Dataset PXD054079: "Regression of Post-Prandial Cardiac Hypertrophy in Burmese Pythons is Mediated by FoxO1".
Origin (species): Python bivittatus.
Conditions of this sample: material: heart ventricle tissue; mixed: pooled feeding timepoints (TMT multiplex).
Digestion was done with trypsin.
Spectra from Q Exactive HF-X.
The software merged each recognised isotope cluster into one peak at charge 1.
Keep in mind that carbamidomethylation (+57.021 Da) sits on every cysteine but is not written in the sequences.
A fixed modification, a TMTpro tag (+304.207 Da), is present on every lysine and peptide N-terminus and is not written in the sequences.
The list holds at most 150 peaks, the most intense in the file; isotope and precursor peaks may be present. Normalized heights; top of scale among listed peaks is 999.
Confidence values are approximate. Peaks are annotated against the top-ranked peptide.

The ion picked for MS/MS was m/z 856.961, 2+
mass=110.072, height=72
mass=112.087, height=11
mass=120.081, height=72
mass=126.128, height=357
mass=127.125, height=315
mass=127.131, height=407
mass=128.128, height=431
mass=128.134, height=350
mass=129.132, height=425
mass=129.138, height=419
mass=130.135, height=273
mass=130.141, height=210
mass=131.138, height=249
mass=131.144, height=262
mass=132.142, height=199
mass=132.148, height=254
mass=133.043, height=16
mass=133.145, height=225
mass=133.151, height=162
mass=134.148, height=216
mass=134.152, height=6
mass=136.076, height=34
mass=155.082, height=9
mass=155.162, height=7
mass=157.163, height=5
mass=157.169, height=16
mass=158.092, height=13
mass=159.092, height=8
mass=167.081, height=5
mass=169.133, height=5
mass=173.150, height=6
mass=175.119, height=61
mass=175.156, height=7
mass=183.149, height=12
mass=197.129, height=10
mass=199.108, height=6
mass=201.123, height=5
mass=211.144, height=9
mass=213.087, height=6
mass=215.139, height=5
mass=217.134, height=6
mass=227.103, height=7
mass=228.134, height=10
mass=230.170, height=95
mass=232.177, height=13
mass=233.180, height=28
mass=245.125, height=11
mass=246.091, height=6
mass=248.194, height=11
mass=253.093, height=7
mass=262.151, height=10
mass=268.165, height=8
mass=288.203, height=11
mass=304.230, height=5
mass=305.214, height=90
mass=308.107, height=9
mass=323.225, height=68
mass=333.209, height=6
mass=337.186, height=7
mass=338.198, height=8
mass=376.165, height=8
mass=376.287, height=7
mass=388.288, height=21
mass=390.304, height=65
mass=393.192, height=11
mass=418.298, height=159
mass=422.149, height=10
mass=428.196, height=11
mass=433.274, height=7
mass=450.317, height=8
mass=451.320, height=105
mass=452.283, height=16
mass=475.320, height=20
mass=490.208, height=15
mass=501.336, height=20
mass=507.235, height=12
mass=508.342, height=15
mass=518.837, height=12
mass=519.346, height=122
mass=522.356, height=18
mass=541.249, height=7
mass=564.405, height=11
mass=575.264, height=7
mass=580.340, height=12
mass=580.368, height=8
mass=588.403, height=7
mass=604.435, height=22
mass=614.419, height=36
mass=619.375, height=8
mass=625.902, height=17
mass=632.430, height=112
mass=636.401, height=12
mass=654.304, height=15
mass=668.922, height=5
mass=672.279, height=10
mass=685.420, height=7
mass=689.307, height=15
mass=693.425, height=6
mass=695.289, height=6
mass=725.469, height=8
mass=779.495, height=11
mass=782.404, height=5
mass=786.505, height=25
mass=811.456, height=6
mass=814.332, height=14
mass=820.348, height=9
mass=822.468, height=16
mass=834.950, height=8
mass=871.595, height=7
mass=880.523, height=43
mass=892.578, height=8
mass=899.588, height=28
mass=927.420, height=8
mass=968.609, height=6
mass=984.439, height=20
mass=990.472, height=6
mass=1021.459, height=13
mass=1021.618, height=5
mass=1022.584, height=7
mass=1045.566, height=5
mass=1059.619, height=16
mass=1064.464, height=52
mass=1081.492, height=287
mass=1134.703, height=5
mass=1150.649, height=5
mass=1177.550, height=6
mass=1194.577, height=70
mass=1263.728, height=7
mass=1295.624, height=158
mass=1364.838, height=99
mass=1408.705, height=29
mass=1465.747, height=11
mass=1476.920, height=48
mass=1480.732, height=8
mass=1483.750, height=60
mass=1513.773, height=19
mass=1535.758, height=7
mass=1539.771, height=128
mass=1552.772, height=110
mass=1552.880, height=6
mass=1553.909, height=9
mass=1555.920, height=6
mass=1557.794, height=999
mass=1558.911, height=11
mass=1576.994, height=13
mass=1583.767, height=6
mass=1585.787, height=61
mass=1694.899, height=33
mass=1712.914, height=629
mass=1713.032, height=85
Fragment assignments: 175.119 = y1 +R | 262.151 = y2 +S | 393.192 = y3 +M | 507.235 = y4 +N | 654.304 = y5 +F | 814.332 = y6 +C | 927.420 = y7 +L | 984.439 = y8 +G | 1081.492 = y9 +P | 541.249 = y9++ | 1194.577 = y10 +L | 1295.624 = y11 +T | 418.298 = b1 +L | 519.346 = b2 +T | 632.430 = b3 +L | 786.505 = b5 +PG | 899.588 = b6 +L | 1059.619 = b7 +C | 158.092 = y1-NH3 | 245.125 = y2-NH3 | 376.165 = y3-NH3 | 490.208 = y4-NH3 | 1064.464 = y9-NH3 | 1177.550 = y10-NH3 | 501.336 = b2-H2O | 614.419 = b3-H2O | 390.304 = a1 | 604.435 = a3 | 871.595 = a6 | 1712.914 = precursor | 268.165 = LPG internal | 422.149 = CFN internal | 428.196 = PGLC internal | 575.264 = PGLCF internal | 689.307 = PGLCFN internal | 112.087 = immonium R-NH3 | 120.081 = immonium F | 133.043 = immonium C(cam) | 305.214 = whole tag | 126.128 = reporter | 127.125 = reporter | 127.131 = reporter | 128.128 = reporter | 128.134 = reporter | 129.132 = reporter | 129.138 = reporter | 130.135 = reporter | 130.141 = reporter | 131.138 = reporter | 131.144 = reporter | 132.142 = reporter | 132.148 = reporter | 133.145 = reporter | 133.151 = reporter | 134.148 = reporter | 134.152 = reporter
Candidate sequences:
  LTLPGLCFNMSR (0.99)
Intensity explained: 72%
Backbone bonds with an ion: 11 of 11
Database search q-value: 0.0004
Protein match: Acyl-coenzyme A amino acid N-acyltransferase 2 (LOC103064477, A0A9F5N2Y5)
Organism: Python bivittatus
Precursor neutral mass: 1711.907 Da
Stretches of unproven order: none